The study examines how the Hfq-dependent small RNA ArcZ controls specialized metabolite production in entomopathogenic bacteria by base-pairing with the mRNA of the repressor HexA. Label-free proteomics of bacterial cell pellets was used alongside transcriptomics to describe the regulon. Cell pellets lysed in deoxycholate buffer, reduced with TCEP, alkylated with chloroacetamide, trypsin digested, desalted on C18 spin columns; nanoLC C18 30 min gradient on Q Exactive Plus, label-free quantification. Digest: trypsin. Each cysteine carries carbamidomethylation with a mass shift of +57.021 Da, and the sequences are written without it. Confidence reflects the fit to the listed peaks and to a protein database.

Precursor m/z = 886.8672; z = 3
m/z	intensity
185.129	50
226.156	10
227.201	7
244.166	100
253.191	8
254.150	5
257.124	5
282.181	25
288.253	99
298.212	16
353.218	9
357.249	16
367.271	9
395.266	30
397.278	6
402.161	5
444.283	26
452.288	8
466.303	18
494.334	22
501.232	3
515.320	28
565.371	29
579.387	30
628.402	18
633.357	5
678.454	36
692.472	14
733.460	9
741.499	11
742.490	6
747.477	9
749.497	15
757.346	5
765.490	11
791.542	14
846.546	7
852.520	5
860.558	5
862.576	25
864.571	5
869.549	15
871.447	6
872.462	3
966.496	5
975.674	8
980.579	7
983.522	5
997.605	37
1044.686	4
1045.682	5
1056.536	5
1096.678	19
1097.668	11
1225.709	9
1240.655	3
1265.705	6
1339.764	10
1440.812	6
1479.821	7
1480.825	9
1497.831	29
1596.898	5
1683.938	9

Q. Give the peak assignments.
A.
  185.13 b2+
  226.16 y2-H2O+
  244.17 y2+
  257.12 int. QQ
  282.18 int. AIP
  298.21 b3+
  353.22 int. AIPA
  357.25 y3+
  367.27 a4+
  395.27 b4+
  397.28 int. ALIV
  402.16 int. GTNE
  444.28 y4+
  466.30 b5+
  494.33 int. PALIV
  515.32 y5+
  565.37 int. PALIVA
  579.39 b6+
  628.40 y6+
  692.47 b7+
  741.50 y7+
  742.49 y7+ 13C
  791.54 b8+
  852.52 y8-NH3+
  862.58 b9+
  869.55 y8+
  975.67 b10+
  980.58 y9-NH3+
  997.61 y9+
  1044.69 b11-H2O+
  1045.68 b11-H2O+ 13C
  1096.68 y10+
  1097.67 y10+ 13C
  1225.71 y11+
  1339.76 y12+
  1440.81 y13+
  1479.82 y14-H2O+
  1480.83 y14-H2O+ 13C
  1497.83 y14+
  1596.90 y15+
  1683.94 y16+

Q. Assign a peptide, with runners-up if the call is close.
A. IAIPALIVALSVGTNEVQQLLASIPK
Probability correct: 99%
Competing matches: none

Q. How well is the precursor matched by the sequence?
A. m/z (calc) = 886.8650; error = +2.5 ppm.